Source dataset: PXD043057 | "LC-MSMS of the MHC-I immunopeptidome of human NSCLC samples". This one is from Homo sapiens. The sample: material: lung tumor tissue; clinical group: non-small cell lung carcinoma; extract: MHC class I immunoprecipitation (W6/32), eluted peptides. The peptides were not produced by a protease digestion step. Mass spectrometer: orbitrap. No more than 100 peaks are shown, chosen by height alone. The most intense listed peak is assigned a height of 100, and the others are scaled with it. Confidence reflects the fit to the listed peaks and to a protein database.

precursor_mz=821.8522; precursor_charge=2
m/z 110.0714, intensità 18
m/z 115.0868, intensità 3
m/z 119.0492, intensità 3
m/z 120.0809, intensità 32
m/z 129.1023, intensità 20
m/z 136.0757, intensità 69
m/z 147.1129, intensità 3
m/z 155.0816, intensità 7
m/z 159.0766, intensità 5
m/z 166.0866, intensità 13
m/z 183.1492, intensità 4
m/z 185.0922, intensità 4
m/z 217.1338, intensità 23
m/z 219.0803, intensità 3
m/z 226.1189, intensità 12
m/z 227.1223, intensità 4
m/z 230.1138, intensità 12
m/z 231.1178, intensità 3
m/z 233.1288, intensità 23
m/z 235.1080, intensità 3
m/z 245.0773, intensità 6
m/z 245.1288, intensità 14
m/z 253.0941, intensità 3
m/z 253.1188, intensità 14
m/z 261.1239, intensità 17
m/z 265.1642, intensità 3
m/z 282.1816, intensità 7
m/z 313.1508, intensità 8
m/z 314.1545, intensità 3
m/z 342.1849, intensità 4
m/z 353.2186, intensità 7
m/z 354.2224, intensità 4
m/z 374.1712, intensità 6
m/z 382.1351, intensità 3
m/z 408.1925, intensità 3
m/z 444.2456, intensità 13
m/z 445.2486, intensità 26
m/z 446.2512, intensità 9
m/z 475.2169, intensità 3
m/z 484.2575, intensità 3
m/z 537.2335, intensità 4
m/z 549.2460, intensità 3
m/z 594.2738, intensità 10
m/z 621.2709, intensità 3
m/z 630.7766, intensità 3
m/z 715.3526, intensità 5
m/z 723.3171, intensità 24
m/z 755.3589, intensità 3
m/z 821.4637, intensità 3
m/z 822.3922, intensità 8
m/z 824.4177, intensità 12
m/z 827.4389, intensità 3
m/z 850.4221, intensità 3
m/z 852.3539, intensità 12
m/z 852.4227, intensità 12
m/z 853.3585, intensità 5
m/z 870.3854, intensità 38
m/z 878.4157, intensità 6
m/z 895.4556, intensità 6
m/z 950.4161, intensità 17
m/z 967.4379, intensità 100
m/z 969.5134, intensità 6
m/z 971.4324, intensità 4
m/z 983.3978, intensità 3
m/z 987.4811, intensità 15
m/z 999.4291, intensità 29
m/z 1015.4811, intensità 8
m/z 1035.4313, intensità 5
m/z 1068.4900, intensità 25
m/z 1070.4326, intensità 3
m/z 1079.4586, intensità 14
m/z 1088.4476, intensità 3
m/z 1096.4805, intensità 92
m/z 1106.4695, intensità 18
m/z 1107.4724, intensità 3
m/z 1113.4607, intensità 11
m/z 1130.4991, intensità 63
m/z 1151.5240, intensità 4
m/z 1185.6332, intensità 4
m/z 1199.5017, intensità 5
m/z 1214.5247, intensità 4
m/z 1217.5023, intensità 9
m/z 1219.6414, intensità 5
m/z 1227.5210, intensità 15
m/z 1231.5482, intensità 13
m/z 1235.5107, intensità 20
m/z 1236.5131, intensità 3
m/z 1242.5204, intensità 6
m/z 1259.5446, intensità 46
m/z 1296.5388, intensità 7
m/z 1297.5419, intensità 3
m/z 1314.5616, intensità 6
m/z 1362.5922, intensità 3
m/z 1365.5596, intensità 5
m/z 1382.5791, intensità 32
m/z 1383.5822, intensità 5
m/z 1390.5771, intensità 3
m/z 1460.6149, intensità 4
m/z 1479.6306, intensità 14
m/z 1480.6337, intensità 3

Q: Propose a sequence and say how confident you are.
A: YPFEARNHDEMSF - 99%

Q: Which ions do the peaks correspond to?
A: 166.0866 y1; 253.1188 y2; 1035.4313 y8; 1106.4695 y9; 1235.5107 y10; 1382.5791 y11; 1479.6306 y12; 261.1239 b2; 408.1925 b3; 537.2335 b4; 878.4157 b7; 1015.4811 b8; 1130.4991 b9; 1259.5446 b10; 1390.5771 b11; 235.1080 y2-H2O; 1088.4476 y9-H2O; 1217.5023 y10-H2O; 1365.5596 y11-NH3; 1242.5204 b10-NH3; 621.2709 b10-H2O++; 233.1288 a2; 850.4221 a7; 987.4811 a8; 1231.5482 a10; 1362.5922 a11; 374.1712 int. PFE; 382.1351 int. HDE; 715.3526 int. PFEARN; 110.0714 Imm-H; 120.0809 Imm-F; 136.0757 Imm-Y; 1107.4724 y9 isotope; 1236.5131 y10 isotope; 1383.5822 y11 isotope; 1480.6337 y12 isotope

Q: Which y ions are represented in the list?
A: y1, y2, y8, y9, y10, y11 and y12.

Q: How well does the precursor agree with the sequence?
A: The error is +1.0 ppm, given a calculated m/z of 821.8514.

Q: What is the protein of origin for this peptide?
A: Intersectin-2 (ITSN2, Q9NZM3), residues 766 to 778.

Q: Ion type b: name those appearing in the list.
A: b2, b3, b4, b7, b8, b9, b10 and b11.